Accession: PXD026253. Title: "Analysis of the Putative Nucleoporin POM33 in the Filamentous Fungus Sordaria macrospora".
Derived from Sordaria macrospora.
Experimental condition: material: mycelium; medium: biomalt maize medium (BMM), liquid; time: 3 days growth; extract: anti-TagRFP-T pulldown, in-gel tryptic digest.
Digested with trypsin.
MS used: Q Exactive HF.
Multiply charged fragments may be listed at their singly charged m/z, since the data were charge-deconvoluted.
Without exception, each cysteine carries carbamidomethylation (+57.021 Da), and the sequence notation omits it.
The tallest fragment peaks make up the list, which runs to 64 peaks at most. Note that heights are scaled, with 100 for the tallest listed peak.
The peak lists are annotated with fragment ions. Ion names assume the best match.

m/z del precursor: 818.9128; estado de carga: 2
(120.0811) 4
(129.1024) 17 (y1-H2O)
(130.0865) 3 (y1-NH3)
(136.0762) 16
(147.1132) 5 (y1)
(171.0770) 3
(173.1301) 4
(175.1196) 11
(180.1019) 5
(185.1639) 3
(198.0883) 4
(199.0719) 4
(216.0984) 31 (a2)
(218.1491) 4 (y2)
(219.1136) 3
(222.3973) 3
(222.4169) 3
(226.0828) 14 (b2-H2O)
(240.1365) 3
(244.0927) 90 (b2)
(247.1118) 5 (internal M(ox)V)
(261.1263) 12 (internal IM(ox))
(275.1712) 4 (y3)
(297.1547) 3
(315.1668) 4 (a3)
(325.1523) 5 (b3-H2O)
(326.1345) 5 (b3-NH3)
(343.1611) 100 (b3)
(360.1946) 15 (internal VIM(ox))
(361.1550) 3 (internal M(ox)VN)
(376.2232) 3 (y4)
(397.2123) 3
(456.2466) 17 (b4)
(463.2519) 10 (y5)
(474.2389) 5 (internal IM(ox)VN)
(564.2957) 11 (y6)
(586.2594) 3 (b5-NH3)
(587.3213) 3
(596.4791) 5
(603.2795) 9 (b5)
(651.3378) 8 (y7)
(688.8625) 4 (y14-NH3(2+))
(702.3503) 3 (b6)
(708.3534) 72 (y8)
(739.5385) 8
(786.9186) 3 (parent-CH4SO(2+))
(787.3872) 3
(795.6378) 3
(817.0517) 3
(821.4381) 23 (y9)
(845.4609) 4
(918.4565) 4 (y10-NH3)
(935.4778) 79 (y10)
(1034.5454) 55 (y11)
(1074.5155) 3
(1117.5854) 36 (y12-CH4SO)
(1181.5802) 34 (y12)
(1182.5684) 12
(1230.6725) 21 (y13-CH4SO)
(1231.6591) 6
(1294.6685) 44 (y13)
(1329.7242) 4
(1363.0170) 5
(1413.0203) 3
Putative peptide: NEVIM(ox)VNIGSTSTGAK
Probability: 0.99
Next best: n/a
Theoretical neutral mass: 1635.8138 Da; Mass error: -1.7 ppm; Explained intensity: 85%; Backbone bonds with an ion: 14 of 15; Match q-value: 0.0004; Protein: Eukaryotic translation initiation factor 2 subunit gamma (SMACR_00630, A0A8S8ZV65); Protein's organism: Sordaria macrospora; Residues whose order the peaks leave open: N1-E2